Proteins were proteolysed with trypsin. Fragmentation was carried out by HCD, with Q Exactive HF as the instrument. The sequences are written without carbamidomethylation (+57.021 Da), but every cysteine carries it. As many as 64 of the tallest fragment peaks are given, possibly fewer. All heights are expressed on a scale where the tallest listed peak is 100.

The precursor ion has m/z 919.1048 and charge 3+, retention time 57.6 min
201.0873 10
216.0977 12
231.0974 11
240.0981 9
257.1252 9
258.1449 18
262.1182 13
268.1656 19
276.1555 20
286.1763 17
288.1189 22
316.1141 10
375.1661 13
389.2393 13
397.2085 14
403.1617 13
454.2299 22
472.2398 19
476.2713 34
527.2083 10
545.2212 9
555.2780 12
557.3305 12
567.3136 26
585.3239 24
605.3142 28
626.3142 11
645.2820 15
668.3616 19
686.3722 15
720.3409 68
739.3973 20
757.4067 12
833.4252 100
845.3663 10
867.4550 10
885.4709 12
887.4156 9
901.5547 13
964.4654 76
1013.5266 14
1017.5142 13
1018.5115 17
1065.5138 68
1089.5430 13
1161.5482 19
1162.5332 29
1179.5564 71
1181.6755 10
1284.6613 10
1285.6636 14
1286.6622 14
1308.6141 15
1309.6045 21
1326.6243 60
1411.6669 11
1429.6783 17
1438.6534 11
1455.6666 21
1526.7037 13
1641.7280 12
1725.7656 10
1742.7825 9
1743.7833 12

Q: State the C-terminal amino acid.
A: Lysine (K)

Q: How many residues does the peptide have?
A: 25 residues.

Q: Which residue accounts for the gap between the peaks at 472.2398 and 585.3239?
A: Taking the difference yields 113.0841, in agreement with leucine or isoleucine (L/I), residue mass 113.0841.

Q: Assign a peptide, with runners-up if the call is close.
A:
1. ALTEGLTAQQTDAEFNTMLDESIEK, near certain, 99%

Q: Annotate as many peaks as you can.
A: 276.1555: y2; 389.2393: y3; 476.2713: y4; 605.3142: y5; 720.3409: y6; 833.4252: y7; 964.4654: y8; 1065.5138: y9; 1179.5564: y10; 1326.6243: y11; 1455.6666: y12; 1526.7037: y13; 1641.7280: y14; 1742.7825: y15; 286.1763: b3; 472.2398: b5; 585.3239: b6; 686.3722: b7; 757.4067: b8; 885.4709: b9; 1013.5266: b10; 1429.6783: b14; 258.1449: y2-H2O; 1161.5482: y10-H2O; 1162.5332: y10-NH3; 1308.6141: y11-H2O; 1309.6045: y11-NH3; 1725.7656: y15-NH3; 268.1656: b3-H2O; 397.2085: b4-H2O; 454.2299: b5-H2O; 567.3136: b6-H2O; 668.3616: b7-H2O; 739.3973: b8-H2O; 867.4550: b9-H2O; 1411.6669: b14-H2O; 557.3305: a6; 201.0873: internal AE; 216.0977: internal NT; 231.0974: internal TE; 257.1252: internal QQ; 262.1182: internal FN; 288.1189: internal TEG; 316.1141: internal DAE; 1743.7833: y15 iso1

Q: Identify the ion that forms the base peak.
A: The peak at m/z 833.4252 belongs to y7, i.e. the last 7 residues (LDESIEK), charge 1+.

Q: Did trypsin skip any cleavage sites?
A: No, none.